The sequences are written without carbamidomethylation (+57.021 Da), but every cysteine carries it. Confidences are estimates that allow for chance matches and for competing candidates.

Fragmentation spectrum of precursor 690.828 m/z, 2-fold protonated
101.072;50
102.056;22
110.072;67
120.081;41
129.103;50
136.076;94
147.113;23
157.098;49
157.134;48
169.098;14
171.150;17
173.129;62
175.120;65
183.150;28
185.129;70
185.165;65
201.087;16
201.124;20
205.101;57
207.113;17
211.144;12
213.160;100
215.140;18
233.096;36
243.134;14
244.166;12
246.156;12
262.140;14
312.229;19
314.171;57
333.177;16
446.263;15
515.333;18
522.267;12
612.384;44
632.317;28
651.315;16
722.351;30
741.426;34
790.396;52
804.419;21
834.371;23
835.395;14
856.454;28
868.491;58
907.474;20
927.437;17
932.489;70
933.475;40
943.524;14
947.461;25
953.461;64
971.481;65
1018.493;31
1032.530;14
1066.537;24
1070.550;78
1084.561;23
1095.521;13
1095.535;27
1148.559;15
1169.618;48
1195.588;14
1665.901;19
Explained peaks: [(136.08, "imm(Y)"), (175.12, "y1"), (101.07, "imm(Q)"), (1018.49, "y9"), (632.32, "y5"), (947.46, "y8"), (834.37, "y7"), (102.06, "imm(E)"), (207.11, "a2"), (246.16, "y2")]
Suggested sequence: YAQALSDWAEAR, high
Elemental formula: C61H89N17O20
Share of listed intensity explained: 17%
Cleavages seen: 6 of 11
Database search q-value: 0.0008
Source protein: ABC transporter ATP-binding protein (SRIMR7_22475, A0ABY3Z517)
Residues: 121-132
Taxon: Streptomyces rimosus
Precursor neutral mass: 1379.641 Da
Stretches of unproven order: Y1-Q3, S6-D7, W8-E10
Likely interfering peptide: TMTDPIADM(+15.99)LTR, 2+, precursor 690.83. Ions: b2 233.10, y5 651.32, y6 722.35, y8 932.49, y10 1148.56

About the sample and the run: organism=Streptomyces rimosus subsp. rimosus. The sample: material: cells. Protease: trypsin. Analysis was carried out on Q Exactive HF. Processing: isotope clusters collapsed and converted to charge 1; other peaks left as measured.